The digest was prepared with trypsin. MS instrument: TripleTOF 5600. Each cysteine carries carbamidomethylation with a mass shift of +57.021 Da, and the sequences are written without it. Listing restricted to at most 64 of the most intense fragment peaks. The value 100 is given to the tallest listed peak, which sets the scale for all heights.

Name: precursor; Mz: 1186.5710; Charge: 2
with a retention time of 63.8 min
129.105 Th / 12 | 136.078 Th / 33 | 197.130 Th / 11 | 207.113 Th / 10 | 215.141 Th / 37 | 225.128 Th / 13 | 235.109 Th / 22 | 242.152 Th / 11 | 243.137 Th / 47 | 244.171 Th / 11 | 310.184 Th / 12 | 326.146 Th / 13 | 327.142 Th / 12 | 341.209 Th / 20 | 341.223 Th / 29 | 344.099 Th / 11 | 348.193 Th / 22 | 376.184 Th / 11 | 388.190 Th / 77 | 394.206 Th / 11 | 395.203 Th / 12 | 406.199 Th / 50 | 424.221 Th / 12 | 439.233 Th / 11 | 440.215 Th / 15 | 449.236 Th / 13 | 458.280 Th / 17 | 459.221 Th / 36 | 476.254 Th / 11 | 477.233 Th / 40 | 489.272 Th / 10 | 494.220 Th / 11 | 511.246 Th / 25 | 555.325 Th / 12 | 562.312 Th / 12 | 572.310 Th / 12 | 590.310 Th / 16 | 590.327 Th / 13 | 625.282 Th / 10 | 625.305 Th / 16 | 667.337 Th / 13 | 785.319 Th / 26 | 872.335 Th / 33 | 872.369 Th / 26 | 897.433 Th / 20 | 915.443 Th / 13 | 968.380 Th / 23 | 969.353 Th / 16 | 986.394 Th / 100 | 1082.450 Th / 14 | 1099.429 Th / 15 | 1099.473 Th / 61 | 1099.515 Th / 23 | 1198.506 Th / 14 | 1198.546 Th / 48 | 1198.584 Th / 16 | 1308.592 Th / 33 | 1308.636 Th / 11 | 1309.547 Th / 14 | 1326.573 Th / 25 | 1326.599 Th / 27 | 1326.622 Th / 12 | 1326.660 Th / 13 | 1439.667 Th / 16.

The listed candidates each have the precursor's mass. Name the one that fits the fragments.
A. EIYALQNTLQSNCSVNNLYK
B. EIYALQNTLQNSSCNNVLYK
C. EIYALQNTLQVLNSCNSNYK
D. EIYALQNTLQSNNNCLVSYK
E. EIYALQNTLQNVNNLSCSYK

Choice C, EIYALQNTLQVLNSCNSNYK.

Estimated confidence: high, 99%
Peaks accounted for:
| m/z | ion |
|---|---|
| 136.08 | immonium Y |
| 215.14 | a_2 |
| 243.14 | b_2 |
| 348.19 | internal IYA |
| 388.19 | b_3-H2O |
| 406.20 | b_3 |
| 424.22 | y_3 |
| 449.24 | a_4 |
| 459.22 | b_4-H2O |
| 477.23 | b_4 |
| 494.22 | y_4-NH3 |
| 511.25 | y_4 |
| 572.31 | b_5-H2O |
| 590.31 | b_5 |
| 625.31 | y_5 |
| 785.32 | y_6 |
| 872.37 | y_7 |
| 915.44 | b_8-H2O |
| 968.38 | y_8-H2O |
| 986.39 | y_8 |
| 1082.45 | y_9-NH3 |
| 1099.47 | y_9 |
| 1198.55 | y_10 |
| 1308.59 | y_11-H2O |
| 1326.62 | y_11 |
| 1439.67 | y_12 |